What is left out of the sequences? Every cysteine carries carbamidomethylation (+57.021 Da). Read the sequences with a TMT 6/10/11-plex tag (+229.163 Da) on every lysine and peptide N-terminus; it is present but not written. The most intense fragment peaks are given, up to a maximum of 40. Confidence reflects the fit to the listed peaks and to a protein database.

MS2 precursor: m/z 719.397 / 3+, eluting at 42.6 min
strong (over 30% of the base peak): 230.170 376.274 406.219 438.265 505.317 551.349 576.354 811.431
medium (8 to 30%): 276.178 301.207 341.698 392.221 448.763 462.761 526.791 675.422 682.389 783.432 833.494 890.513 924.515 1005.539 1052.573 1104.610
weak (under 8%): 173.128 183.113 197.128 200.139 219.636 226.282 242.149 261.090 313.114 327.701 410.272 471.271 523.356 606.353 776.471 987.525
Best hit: AHLMEIQVN(deam)GGTVAEK [99%]
PTMs: deamidation on N9 | Monoisotopic mass: 2155.1713 Da | Intensity explained: 90% | From protein: Large ribosomal subunit protein uL3 (RPL3, P39023) | Protein positions: 178-193 | Species: Homo sapiens | Observed mass: 2155.169 Da
Peaks accounted for: b(2)²⁺ (219.636), intact tag (230.170), internal IQ (242.149), internal ME (261.090), b(3)²⁺ (276.178), b(1) (301.207), b(4)²⁺ (341.698), y(1) (376.274), b(5)²⁺ (406.219), a(2) (410.272), b(2) (438.265), b(6)²⁺ (462.761), y(2) (505.317), a(3) (523.356), b(7)²⁺ (526.791), b(3) (551.349), y(3) (576.354), y(4) (675.422), b(4) (682.389), y(5) (776.471), a(5) (783.432), b(5) (811.431), y(6) (833.494), y(7) (890.513), b(6) (924.515), y(8)-H2O (987.525), y(8) (1005.539), b(7) (1052.573), y(9) (1104.610)

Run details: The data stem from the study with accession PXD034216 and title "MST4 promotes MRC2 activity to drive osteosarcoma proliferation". The sample was prepared from Homo sapiens. The enzyme used for digestion was trypsin. Data were collected with HCD fragmentation on Orbitrap Fusion.